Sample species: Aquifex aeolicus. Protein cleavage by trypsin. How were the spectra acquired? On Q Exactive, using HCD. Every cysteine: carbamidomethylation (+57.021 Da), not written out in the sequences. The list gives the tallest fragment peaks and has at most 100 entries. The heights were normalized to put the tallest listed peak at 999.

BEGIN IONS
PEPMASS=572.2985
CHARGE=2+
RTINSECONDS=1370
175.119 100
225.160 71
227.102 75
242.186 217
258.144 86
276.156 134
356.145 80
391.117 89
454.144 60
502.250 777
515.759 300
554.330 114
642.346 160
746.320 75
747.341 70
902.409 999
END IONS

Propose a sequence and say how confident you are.
LKGVEDPEEK
Probability correct: 0.99

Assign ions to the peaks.
  225.160 b2-NH3+
  227.102 int. PE
  242.186 b2+
  258.144 y2-H2O+
  276.156 y2+
  356.145 int. PEE
  502.250 y4+
  515.759 y9++
  642.346 b6+
  746.320 y6+
  902.409 y8+

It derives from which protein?
GMP synthase [glutamine-hydrolyzing] (guaA, O66601), residues 285 to 294.